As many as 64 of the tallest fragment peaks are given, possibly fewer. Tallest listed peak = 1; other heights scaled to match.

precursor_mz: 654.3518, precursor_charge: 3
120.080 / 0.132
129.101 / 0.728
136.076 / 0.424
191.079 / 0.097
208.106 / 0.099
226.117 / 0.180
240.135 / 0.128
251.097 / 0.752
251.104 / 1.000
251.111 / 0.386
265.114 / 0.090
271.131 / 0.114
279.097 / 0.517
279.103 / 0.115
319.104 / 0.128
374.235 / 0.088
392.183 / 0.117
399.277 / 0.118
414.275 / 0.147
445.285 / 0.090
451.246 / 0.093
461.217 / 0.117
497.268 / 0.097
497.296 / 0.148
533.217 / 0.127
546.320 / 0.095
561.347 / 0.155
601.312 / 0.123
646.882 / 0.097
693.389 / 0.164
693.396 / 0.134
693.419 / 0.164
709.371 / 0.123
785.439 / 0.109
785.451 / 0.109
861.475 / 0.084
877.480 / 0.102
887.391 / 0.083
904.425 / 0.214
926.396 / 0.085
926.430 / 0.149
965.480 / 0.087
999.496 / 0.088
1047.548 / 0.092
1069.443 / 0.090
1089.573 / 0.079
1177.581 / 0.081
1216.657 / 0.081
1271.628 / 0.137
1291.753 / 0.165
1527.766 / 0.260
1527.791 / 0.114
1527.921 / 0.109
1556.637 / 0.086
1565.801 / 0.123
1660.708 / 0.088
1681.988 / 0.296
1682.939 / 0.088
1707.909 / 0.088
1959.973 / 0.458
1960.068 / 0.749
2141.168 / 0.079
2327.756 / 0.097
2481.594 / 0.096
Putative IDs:
- DYLYNKETKLFTAKLN	secure, 99%
PTMs: none; Precursor mass error: +1.5 ppm; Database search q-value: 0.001; From protein: Receptor-type tyrosine-protein phosphatase C (PTPRC, P08575); Residues: 238-253; Organism: Homo sapiens; Residues the ladder does not order: D1-Y2, Y4-N5, K6-E7, T8-L10, K14-N16
Labelled peaks: 120.080 is imm. F, 136.076 is imm. Y, 251.104 is a2, 279.097 is b2, 374.235 is y3, 392.183 is b3, 414.275 is int. TAKL, 445.285 is y4, 546.320 is y5, 646.882 is y11++, 693.396 is y6, 785.439 is y13++, 926.430 is b7, 1682.939 is y14

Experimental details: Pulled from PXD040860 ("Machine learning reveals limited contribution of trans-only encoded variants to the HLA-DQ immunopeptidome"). The sample was prepared from Homo sapiens. Conditions of this sample: run type: fraction series; strain: IHW09013; material: HLA-homozygous B lymphoblastoid cells; medium: RPMI with 15% fetal bovine serum and sodium pyruvate; extract: HLA-DQ-bound peptides (SPVL3 antibody affinity eluate); fraction: RP-HPLC fraction 22. Note that the peptides were measured with no protease digestion. Recorded on TripleTOF 5600.